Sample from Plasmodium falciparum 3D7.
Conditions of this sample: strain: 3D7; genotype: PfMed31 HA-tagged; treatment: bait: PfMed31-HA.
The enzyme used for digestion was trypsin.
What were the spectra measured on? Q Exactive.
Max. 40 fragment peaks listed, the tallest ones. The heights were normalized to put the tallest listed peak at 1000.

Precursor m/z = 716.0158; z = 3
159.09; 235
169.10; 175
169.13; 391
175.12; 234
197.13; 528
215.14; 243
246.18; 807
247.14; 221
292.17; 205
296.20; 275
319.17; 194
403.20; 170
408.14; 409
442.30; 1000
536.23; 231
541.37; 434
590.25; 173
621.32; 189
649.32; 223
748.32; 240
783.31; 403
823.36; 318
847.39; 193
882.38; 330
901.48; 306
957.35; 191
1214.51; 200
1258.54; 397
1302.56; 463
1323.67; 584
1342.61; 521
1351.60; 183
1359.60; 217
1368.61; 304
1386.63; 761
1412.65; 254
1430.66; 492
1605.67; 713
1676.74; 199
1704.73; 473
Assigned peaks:
y2 +VK 246.18
y4 +PV 442.30
y5 +V 541.37
y8 +NMD 901.48
y12 1323.67
b2 +KY 292.17
b4 +ED 536.23
b5 +I 649.32
b6 +C(pam) 823.36
b11 1359.60
b13 +MD 1605.67
b14 +V 1704.73
b3-18 403.20
a5 621.32
a14 1676.74
int. VP-28 169.13
int. VP 197.13
int. VPV 296.20
int. YED 408.14
Candidates, best first:
1) KYEDIC(pam)PTSHNMDVPVVK [fairly high, 90%]
Modified residues: propionamide on C6 | Elemental formula: C93H148N24O30S2 | Matched intensity: 54% | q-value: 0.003 | Source protein: Eukaryotic translation initiation factor 5A (PF3D7_1204300, Q8I603) | Residues: 68-85 | Observed mass: 2145.026 Da | Order not fixed by the main ion series: K1-Y2, E3-D4, P7-H10, M12-D13, P15-V16, V17-K18